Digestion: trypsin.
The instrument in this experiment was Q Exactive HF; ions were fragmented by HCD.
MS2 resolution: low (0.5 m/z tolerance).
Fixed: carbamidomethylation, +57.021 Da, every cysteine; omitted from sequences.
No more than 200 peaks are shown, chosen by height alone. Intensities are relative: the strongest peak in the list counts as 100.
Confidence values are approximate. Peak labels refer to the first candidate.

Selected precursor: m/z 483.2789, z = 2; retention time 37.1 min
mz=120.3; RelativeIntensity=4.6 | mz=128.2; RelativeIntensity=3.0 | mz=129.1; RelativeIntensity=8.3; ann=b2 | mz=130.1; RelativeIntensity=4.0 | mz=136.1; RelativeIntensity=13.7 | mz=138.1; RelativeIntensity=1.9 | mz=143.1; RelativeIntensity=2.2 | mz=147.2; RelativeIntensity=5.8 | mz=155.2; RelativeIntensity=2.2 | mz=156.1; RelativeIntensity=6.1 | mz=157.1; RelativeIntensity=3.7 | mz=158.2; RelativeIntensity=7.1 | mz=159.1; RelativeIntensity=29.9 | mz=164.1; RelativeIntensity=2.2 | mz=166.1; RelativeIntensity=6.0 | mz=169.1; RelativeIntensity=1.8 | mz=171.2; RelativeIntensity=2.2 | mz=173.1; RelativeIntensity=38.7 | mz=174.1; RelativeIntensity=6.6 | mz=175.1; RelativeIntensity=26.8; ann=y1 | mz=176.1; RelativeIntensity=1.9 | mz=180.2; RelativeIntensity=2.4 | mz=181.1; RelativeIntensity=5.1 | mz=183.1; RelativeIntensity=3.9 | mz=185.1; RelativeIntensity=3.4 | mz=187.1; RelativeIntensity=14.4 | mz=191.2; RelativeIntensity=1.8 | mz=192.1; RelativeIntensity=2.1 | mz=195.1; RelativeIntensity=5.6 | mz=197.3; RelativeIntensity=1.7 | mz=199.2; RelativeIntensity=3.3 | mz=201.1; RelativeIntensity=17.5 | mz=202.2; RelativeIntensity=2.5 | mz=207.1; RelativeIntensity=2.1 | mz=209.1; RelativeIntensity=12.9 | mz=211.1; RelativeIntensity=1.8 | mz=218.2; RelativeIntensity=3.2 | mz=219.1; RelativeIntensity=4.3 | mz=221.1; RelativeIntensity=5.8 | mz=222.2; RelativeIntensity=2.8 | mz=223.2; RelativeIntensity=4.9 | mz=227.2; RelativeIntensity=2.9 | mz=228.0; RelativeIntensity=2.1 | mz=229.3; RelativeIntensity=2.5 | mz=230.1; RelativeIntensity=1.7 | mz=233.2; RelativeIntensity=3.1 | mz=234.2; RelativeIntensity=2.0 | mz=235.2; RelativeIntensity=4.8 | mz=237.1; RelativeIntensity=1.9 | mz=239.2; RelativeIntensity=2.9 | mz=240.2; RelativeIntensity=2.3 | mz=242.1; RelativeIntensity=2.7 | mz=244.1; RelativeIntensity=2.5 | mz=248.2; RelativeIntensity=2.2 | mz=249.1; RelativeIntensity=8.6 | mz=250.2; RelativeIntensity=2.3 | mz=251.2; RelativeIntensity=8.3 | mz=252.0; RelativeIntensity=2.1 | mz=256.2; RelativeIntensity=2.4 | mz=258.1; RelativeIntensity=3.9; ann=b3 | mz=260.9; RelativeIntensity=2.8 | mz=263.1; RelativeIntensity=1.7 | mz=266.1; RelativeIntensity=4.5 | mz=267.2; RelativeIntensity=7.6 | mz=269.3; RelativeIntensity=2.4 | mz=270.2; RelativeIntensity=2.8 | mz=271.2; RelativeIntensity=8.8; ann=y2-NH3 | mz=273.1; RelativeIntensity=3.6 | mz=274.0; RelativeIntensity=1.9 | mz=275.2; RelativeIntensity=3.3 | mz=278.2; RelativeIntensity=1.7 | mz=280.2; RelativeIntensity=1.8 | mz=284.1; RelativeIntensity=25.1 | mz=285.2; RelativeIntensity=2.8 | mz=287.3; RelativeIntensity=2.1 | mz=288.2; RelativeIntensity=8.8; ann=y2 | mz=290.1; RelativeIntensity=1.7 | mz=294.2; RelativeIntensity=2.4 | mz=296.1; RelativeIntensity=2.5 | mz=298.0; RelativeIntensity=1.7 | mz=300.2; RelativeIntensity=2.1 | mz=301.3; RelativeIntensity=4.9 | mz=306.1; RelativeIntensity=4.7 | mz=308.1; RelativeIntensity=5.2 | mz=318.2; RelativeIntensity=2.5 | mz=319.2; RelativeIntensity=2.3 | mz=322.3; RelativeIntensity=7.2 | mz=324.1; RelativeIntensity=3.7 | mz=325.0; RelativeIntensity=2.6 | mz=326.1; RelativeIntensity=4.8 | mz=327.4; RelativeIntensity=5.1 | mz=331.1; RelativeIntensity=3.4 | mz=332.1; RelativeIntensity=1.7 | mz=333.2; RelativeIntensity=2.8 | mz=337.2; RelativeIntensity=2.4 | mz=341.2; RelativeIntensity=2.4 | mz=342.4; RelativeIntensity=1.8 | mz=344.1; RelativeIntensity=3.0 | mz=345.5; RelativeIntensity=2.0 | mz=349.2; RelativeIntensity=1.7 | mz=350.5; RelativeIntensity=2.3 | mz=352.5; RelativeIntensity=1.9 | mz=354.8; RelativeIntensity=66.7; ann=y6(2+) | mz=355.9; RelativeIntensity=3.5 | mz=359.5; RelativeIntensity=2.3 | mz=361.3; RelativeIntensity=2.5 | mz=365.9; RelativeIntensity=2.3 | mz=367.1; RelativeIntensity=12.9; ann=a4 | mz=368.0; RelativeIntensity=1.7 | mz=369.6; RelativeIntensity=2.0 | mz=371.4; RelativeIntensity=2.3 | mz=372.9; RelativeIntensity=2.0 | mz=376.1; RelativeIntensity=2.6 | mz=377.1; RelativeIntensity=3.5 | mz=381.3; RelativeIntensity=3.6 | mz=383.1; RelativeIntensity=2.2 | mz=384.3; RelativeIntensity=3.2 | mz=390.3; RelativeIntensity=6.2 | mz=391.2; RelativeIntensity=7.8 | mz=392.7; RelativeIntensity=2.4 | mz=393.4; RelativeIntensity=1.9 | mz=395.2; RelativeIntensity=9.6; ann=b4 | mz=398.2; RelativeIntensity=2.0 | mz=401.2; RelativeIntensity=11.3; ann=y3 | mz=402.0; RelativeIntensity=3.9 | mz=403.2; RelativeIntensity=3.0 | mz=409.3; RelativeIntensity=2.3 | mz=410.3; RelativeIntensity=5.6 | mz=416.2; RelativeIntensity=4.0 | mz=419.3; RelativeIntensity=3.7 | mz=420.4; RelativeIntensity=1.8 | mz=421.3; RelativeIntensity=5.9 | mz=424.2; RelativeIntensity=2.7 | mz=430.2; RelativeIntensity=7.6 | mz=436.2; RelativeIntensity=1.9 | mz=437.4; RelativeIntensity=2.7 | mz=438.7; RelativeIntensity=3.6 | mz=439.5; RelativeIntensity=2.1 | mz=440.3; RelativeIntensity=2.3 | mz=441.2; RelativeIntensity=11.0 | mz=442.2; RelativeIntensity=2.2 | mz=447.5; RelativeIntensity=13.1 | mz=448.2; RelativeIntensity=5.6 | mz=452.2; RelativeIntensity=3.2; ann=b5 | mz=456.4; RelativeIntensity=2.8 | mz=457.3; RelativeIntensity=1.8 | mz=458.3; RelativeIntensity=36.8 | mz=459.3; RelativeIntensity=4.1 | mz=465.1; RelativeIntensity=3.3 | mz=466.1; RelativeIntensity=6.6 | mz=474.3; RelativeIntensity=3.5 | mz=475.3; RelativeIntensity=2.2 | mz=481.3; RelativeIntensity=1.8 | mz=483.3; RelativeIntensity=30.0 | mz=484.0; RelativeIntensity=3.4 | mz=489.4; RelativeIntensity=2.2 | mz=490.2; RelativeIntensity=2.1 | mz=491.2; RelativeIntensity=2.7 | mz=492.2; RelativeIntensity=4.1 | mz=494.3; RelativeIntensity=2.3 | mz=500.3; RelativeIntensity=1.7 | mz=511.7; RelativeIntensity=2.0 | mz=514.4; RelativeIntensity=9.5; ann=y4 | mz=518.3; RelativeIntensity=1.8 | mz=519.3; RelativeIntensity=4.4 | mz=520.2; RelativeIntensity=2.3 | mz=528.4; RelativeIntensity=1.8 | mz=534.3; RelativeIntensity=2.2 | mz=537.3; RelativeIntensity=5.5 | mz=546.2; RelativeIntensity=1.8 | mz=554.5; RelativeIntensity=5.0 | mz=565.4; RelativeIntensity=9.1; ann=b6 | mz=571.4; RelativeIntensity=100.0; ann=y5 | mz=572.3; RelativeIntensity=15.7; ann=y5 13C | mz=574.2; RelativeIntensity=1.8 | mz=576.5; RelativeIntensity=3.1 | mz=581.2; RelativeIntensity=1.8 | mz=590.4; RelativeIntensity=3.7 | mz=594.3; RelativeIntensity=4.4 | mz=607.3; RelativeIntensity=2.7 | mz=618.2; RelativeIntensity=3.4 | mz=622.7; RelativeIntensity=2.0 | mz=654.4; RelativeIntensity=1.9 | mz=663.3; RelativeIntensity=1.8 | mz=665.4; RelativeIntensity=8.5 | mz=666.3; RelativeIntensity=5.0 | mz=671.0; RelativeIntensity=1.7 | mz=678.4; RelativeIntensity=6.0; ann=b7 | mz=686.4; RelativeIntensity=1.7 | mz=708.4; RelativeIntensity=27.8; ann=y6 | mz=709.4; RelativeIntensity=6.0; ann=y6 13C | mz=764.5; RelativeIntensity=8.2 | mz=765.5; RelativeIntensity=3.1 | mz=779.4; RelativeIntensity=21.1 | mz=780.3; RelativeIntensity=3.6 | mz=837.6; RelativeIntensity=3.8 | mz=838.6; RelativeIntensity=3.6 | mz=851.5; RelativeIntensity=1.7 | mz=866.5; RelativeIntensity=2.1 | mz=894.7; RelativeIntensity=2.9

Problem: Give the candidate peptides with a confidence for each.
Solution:
1. AGEHGLIIR (prob. 99%)

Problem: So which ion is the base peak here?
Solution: That peak, m/z 571.4, is y5: the last 5 residues (GLIIR), charge 1+.

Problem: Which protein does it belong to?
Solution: Nardilysin (NRDC, O43847), residues 754 to 762.

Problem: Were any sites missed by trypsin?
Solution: Missed sites: 0.